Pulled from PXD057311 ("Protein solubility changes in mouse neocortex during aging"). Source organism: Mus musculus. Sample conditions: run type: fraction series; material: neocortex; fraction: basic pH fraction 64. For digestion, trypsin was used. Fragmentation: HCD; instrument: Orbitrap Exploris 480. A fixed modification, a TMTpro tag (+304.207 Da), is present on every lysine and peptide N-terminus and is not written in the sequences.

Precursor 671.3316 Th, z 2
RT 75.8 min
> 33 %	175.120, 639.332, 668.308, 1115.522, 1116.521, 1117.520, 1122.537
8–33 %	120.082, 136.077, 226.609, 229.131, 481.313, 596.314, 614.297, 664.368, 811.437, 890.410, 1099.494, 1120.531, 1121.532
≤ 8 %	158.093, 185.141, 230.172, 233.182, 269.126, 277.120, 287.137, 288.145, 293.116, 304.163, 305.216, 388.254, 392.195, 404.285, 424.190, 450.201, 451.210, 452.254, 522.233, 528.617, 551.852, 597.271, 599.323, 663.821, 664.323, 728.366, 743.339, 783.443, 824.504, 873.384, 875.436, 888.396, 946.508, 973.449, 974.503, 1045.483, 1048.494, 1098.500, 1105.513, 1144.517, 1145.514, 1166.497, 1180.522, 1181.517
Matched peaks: 175.12 is y1, 304.16 is y2, 614.30 is y4, 743.34 is y5, 890.41 is y6, 452.25 is b1, 599.32 is b2, 728.37 is b3, 875.44 is b4, 158.09 is y1-NH3, 287.14 is y2-NH3, 450.20 is y3-NH3, 597.27 is y4-NH3, 873.38 is y6-NH3, 664.37 is b3-CH4SO, 811.44 is b4-CH4SO, 974.50 is b5-CH4SO, 639.33 is parent-CH4SO(2+), 424.19 is internal FEF, 120.08 is imm. F, 136.08 is imm. Y, 305.22 is tag ion
Top hit: M(ox)FEFYER [0.99]
Modifications: oxidation on M1
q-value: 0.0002
Taxon: Mus musculus
Order not fixed by the main ion series: none